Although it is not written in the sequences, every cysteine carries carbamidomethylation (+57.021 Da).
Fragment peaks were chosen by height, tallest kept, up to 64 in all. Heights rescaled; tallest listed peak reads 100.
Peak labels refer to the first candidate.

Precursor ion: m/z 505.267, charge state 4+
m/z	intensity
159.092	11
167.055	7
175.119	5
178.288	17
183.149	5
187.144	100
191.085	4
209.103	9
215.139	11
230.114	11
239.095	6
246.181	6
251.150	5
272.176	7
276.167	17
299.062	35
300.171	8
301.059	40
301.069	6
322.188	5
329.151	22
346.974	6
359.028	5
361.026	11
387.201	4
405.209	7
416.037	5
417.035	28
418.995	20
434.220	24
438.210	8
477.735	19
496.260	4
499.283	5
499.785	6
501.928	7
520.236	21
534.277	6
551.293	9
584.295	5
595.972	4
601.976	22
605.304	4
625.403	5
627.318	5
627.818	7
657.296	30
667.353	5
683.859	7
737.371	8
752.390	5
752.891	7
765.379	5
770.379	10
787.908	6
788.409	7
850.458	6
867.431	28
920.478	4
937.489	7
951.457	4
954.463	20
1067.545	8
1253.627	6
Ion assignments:
- imm(W), 159.092
- y1, 175.119
- a2, 187.144
- internal-AH, 209.103
- b2, 215.139
- internal-TQ, 230.114
- internal-HL, 251.150
- internal-LW-28, 272.176
- y2, 276.167
- internal-LW, 300.171
- internal-AHL, 322.188
- y5(2+), 329.151
- y3-18, 387.201
- y3, 405.209
- y7(2+), 434.220
- internal-TQAH, 438.210
- y8(2+), 477.735
- y12(3+), 501.928
- y4, 520.236
- y9(2+), 534.277
- y15(3+), 601.976
- y10(2+), 627.318
- y10(2+) isotope, 627.818
- y5, 657.296
- y11(2+), 683.859
- y12(2+), 752.390
- y12(2+) isotope, 752.891
- y6, 770.379
- y13(2+), 787.908
- y13(2+) isotope, 788.409
- y7, 867.431
- y8, 954.463
- y9, 1067.545
- y10, 1253.627
Sequences that fit:
- TLTQAHLWLSPLHDETR (secure)
PTMs: none | Molecular formula: C90H140N26O27 | Theoretical neutral mass: 2017.0381 Da | Bond coverage: 14 of 16 | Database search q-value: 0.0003 | Stretches of unproven order: T1-L2, T3-Q4

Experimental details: Species: Escherichia coli. Sample conditions: run type: fraction series; strain: K12; material: affinity pull-down eluate from cell lysate; genotype: SPA-tagged nusG; treatment: anti-FLAG pull-down, bait NusG; extract: sulfo-SDA crosslinked tryptic peptides, peptide size exclusion fraction; fraction: SEC fraction 08. The protease used was trypsin. Acquisition was done on Orbitrap Fusion Lumos.